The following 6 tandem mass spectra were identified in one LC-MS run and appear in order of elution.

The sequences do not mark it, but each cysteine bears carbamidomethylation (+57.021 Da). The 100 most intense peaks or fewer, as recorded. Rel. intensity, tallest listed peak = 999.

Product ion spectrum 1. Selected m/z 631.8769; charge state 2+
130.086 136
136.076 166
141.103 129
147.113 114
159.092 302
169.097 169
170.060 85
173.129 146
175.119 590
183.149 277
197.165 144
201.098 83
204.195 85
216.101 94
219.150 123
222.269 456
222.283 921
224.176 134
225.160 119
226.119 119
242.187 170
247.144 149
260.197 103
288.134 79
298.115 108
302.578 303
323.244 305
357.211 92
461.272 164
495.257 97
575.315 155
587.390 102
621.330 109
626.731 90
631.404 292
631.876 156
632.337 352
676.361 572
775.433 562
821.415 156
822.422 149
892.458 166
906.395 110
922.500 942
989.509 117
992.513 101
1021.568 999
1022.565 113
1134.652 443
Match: KLVFVTNNSLK
Confidence in the match: almost certain
Formula: C58H99N15O16
Monoisotopic mass: 1261.7394 Da
Share of listed intensity explained: 48%
Bond coverage: 9 of 10
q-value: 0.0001
What each peak is:
y1-NH3 130.086
y1 147.113
internal-VF-CO 219.150
b2-H2O 224.176
b2-NH3 225.160
b2 242.187
internal-VF 247.144
y2 260.197
b3-H2O 323.244
y4 461.272
y5 575.315
b5 587.390
precursor++ 631.876
y6 676.361
y7 775.433
y8 922.500
y9 1021.568
y9 M+1 1022.565
y10 1134.652

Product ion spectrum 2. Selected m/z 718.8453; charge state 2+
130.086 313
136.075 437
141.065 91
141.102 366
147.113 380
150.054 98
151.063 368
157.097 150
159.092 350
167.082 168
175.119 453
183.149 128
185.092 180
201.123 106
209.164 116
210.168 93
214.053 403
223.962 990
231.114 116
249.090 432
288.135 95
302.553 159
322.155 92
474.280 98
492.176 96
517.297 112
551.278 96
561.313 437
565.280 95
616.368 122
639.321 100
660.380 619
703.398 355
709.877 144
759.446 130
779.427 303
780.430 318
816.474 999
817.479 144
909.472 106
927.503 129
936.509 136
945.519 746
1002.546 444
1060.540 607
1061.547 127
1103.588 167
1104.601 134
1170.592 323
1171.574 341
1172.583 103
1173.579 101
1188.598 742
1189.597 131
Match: TM[Oxidation]QDEGVVSLWR
Confidence in the match: almost certain
Formula: C61H97N17O21S
Monoisotopic mass: 1435.6766 Da
Share of listed intensity explained: 52%
Bond coverage: 9 of 11
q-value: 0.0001
What each peak is:
internal-GV 157.097
imm(W) 159.092
y1 175.119
b2-CH4SO 185.092
internal-SL 201.123
b2 249.090
y3 474.280
b4 492.176
y4 561.313
y5 660.380
y6 759.446
y7 816.474
y7 M+1 817.479
y8-H2O 927.503
y8 945.519
y9 1060.540
y9 M+1 1061.547
y10-H2O 1170.592
y10-NH3 1171.574
y10-NH3 M+1 1172.583
y10-NH3 M+2 1173.579
y10 1188.598
y10 M+1 1189.597

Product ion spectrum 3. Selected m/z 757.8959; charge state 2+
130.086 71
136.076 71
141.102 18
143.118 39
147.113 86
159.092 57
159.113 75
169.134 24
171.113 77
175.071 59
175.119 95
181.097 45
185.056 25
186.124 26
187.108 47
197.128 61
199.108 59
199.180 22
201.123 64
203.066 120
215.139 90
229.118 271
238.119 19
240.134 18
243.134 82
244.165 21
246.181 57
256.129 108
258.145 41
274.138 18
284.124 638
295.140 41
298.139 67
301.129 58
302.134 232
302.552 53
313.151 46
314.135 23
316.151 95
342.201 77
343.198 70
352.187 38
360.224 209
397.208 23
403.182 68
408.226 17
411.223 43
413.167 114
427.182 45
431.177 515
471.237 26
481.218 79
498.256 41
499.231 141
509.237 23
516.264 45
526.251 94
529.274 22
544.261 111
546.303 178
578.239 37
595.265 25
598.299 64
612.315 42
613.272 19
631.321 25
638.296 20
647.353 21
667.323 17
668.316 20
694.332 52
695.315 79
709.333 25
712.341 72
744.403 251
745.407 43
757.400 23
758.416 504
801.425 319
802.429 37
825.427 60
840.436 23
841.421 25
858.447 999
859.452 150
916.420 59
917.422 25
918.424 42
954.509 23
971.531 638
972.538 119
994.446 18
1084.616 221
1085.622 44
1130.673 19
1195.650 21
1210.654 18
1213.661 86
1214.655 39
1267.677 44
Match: DSVEILGGPTWNVK
Confidence in the match: almost certain
Formula: C68H107N17O22
Monoisotopic mass: 1513.7777 Da
Share of listed intensity explained: 78%
Bond coverage: 12 of 13
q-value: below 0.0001
What each peak is:
y1-NH3 130.086
internal-LG-CO 143.118
y1 147.113
imm(W) 159.092
internal-SV-CO 159.113
internal-LG 171.113
a2 175.071
internal-PT-H2O 181.097
b2-H2O 185.056
internal-SV 187.108
internal-PT 199.108
internal-VE-CO 201.123
b2 203.066
internal-EI-CO 215.139
internal-VE 229.118
internal-GPT-H2O 238.119
internal-EI 243.134
y2 246.181
internal-GPT 256.129
a3 274.138
b3-H2O 284.124
internal-SVE-H2O 298.139
internal-WN 301.129
b3 302.134
internal-GGPT 313.151
internal-SVE 316.151
internal-VEI 342.201
y3-NH3 343.198
y3 360.224
a4 403.182
b4-H2O 413.167
b4 431.177
internal-PTWN 499.231
a5 516.264
b5-H2O 526.251
y4-NH3 529.274
b5 544.261
y4 546.303
internal-PTWNV 598.299
y5 647.353
y6 744.403
y6 M+1 745.407
y7 801.425
y7 M+1 802.429
y8-H2O 840.436
y8-NH3 841.421
y8 858.447
y8 M+1 859.452
y9-NH3 954.509
y9 971.531
y9 M+1 972.538
y10 1084.616
y10 M+1 1085.622
y11-H2O 1195.650
y11 1213.661
y11 M+1 1214.655

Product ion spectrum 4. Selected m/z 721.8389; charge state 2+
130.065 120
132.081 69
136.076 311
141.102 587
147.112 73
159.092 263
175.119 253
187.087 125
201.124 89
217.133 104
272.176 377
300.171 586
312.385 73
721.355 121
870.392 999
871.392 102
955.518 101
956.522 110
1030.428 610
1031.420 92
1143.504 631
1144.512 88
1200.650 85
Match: IWICPFCYQR
Confidence in the match: highly likely
Formula: C67H95N17O15S2
Monoisotopic mass: 1441.6635 Da
Share of listed intensity explained: 71%
Bond coverage: 4 of 9
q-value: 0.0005
What each peak is:
imm(Y) 136.076
imm(W) 159.092
y1 175.119
a2 272.176
b2 300.171
y6 870.392
y6 M+1 871.392
y7 1030.428
y8 1143.504
y8 M+1 1144.512

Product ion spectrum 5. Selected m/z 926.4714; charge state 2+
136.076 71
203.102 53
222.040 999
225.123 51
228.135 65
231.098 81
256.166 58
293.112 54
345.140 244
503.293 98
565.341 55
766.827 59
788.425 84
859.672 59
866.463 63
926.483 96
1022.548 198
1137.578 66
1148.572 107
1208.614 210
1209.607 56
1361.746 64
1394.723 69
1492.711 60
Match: TENLSVADGVETAFTGLK
Confidence in the match: highly likely
Formula: C80H130N20O30
Monoisotopic mass: 1850.9262 Da
Share of listed intensity explained: 34%
Bond coverage: 7 of 17
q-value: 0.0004
What each peak is:
a2 203.102
b2 231.098
b3 345.140
y8 866.463
y10 1022.548
y11 1137.578
y12 1208.614
y12 M+1 1209.607
y14 1394.723

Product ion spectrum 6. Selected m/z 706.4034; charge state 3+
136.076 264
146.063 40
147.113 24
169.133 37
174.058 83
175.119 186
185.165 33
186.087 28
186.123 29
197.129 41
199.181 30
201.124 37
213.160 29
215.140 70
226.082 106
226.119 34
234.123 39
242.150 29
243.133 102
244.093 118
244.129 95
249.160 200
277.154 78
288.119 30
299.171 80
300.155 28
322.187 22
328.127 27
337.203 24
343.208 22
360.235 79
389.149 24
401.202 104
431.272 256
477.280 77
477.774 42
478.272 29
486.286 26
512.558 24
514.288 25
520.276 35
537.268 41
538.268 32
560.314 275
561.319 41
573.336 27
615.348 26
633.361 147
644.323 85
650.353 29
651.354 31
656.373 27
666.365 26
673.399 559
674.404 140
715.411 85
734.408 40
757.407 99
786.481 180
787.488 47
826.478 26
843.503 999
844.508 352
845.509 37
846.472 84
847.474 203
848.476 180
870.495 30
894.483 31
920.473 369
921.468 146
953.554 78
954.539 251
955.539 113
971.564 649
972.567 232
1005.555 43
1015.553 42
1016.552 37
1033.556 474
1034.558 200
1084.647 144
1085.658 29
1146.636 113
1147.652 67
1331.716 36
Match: YLDKITGELIQGIIEAGKR
Confidence in the match: almost certain
Formula: C95H161N25O29
Monoisotopic mass: 2116.1892 Da
Share of listed intensity explained: 82%
Bond coverage: 14 of 18
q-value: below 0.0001
What each peak is:
imm(Y) 136.076
y1 175.119
internal-QG 186.087
internal-GK 186.123
internal-IT-H2O 197.129
internal-IT 215.140
internal-IQ 242.150
internal-EL 243.133
internal-DK 244.129
a2 249.160
b2 277.154
internal-TGE 288.119
internal-IQG 299.171
internal-GEL 300.155
y6++ 337.203
y3-NH3 343.208
y3 360.235
internal-ITGE 401.202
y4 431.272
y9-H2O++ 477.280
y9-NH3++ 477.774
y9-NH3++ M+1 478.272
y9++ 486.286
b4 520.276
y5 560.314
y5 M+1 561.319
b5-H2O 615.348
b5 633.361
y6-NH3 656.373
b12++ 666.365
y6 673.399
y6 M+1 674.404
b6 734.408
y7 786.481
y7 M+1 787.488
y8-NH3 826.478
y8 843.503
y8 M+1 844.508
y8 M+2 845.509
b8 920.473
b8 M+1 921.468
y9-H2O 953.554
y9-NH3 954.539
y9-NH3 M+1 955.539
y9 971.564
y9 M+1 972.567
a9 1005.555
b9-H2O 1015.553
b9-H2O M+1 1016.552
b9 1033.556
b9 M+1 1034.558
y10 1084.647
y10 M+1 1085.658
b10 1146.636
b12 1331.716

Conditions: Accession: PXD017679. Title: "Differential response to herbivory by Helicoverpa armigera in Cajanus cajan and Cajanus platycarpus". This sample is of Cajanus cajan origin. Leaf protein extraction, FASP digestion with trypsin, C18 stage-tip cleanup, LC-MS/MS on Q Exactive HF. The sample: material: leaf. The digesting enzyme was trypsin. Note that the instrument was Q Exactive HF.